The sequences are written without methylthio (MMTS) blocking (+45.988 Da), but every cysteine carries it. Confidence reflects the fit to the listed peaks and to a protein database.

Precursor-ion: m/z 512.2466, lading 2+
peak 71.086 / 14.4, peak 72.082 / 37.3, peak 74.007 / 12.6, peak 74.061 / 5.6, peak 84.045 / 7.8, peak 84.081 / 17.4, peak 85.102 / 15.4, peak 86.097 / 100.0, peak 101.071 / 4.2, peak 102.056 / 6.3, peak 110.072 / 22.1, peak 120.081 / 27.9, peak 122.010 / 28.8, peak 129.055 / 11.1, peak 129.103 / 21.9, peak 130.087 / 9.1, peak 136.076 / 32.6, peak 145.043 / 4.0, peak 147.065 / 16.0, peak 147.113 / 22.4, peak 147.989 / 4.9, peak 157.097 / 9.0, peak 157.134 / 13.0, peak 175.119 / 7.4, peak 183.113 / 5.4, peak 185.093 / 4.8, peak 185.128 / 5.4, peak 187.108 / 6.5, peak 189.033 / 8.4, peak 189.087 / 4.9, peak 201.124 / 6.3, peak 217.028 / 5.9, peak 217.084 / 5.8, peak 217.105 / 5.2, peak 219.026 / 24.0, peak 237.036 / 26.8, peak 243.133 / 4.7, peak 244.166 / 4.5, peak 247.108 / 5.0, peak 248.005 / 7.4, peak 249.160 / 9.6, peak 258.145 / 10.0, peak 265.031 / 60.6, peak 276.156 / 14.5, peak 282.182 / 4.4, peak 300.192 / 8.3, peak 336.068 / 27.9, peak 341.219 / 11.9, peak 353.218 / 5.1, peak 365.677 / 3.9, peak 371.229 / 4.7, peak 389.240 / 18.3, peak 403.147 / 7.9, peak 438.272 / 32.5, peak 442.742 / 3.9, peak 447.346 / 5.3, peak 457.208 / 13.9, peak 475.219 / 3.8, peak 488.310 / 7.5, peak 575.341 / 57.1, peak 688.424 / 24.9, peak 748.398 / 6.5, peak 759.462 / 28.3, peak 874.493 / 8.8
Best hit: CDAISVLEK
Reliability: near certain
Could also be: nothing close
Modifications: only the fixed ones
Monoisotopic mass: 1022.4777 Da
Mass error: +1.0 ppm
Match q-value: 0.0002
Observed mass: 1022.479 Da
Peak annotations:
peak 71.086 / 14.4 ?, peak 72.082 / 37.3 imm. V, peak 74.007 / 12.6 ?, peak 74.061 / 5.6 ?, peak 84.045 / 7.8 imm. E-H2O, peak 84.081 / 17.4 imm. K-NH3, peak 85.102 / 15.4 ?, peak 86.097 / 100.0 imm. L/I, peak 101.071 / 4.2 ?, peak 102.056 / 6.3 imm. E, peak 110.072 / 22.1 ?, peak 120.081 / 27.9 ?, peak 122.010 / 28.8 a1, peak 129.055 / 11.1 ?, peak 129.103 / 21.9 y1-H2O, peak 130.087 / 9.1 y1-NH3, peak 136.076 / 32.6 ?, peak 145.043 / 4.0 ?, peak 147.065 / 16.0 ?, peak 147.113 / 22.4 y1, peak 147.989 / 4.9 ?, peak 157.097 / 9.0 ?, peak 157.134 / 13.0 AI-CO internal, peak 175.119 / 7.4 ?, peak 183.113 / 5.4 IS-H2O internal, peak 185.093 / 4.8 ?, peak 185.128 / 5.4 AI internal, peak 187.108 / 6.5 SV internal, peak 189.033 / 8.4 ?, peak 189.087 / 4.9 ?, peak 201.124 / 6.3 IS internal, peak 217.028 / 5.9 ?, peak 217.084 / 5.8 ?, peak 217.105 / 5.2 ?, peak 219.026 / 24.0 ?, peak 237.036 / 26.8 a2, peak 243.133 / 4.7 LE internal, peak 244.166 / 4.5 ?, peak 247.108 / 5.0 ?, peak 248.005 / 7.4 ?, peak 249.160 / 9.6 ?, peak 258.145 / 10.0 y2-H2O, peak 265.031 / 60.6 b2, peak 276.156 / 14.5 y2, peak 282.182 / 4.4 ISV-H2O internal, peak 300.192 / 8.3 ISV internal, peak 336.068 / 27.9 b3, peak 341.219 / 11.9 ?, peak 353.218 / 5.1 ?, peak 365.677 / 3.9 ?, peak 371.229 / 4.7 y3-H2O, peak 389.240 / 18.3 y3, peak 403.147 / 7.9 ?, peak 438.272 / 32.5 ?, peak 442.742 / 3.9 ?, peak 447.346 / 5.3 ?, peak 457.208 / 13.9 ?, peak 475.219 / 3.8 ?, peak 488.310 / 7.5 y4, peak 575.341 / 57.1 y5, peak 688.424 / 24.9 y6, peak 748.398 / 6.5 ?, peak 759.462 / 28.3 y7, peak 874.493 / 8.8 y8

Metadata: Origin (species): Homo sapiens. Recorded for this sample: strain: HEK293T; material: cells (anti-FLAG immunoprecipitate); treatment: empty vector control; time: 48 h after transfection; extract: glycine eluate, trypsin digest. For digestion, trypsin was used. Run on Q Exactive, fragmented with HCD.